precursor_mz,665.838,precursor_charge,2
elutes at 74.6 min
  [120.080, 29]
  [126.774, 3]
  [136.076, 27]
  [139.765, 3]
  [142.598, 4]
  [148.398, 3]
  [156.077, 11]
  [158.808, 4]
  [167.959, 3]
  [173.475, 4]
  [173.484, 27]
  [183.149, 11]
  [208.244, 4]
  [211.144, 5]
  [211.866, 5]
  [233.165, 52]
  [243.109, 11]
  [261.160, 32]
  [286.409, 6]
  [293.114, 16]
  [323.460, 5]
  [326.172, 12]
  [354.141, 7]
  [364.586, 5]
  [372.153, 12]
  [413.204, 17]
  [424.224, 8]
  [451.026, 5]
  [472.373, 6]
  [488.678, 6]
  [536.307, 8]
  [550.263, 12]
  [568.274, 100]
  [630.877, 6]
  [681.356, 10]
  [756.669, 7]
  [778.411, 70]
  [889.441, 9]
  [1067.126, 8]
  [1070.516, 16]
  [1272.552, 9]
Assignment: FLYEPLPVESH
How sure: 99%
Other contenders: none found
Modifications: none
Share of listed intensity explained: 79%
Cleavages seen: 8 of 10
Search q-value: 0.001
Protein: U5 small nuclear ribonucleoprotein 200 kDa helicase (SNRNP200, O75643)
Species: Homo sapiens
Precursor neutral mass: 1329.661 Da
Peak labels: 120.080 = immonium F; 136.076 = immonium Y; 156.077 = y1; 183.149 = int(PL-CO); 211.144 = int(PL); 233.165 = a2; 243.109 = y2; 261.160 = b2; 293.114 = int(YE); 326.172 = int(PVE); 354.141 = y3-H2O; 372.153 = y3; 413.204 = int(PVES); 424.224 = b3; 536.307 = int(PLPVE); 550.263 = y5-H2O; 568.274 = y5; 681.356 = y6; 778.411 = y7; 889.441 = y8-H2O; 1070.516 = y9

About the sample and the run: Taxonomy: Homo sapiens. The sample: run type: fraction series; strain: SK-N-MC expressing HLA-A*02:01; material: cells; health: Ewing sarcoma; treatment: untreated; extract: HLA class I peptides (bb7.2 immunoprecipitation); fraction: 2. Undigested sample; no protease applied. Data were collected on Orbitrap Fusion.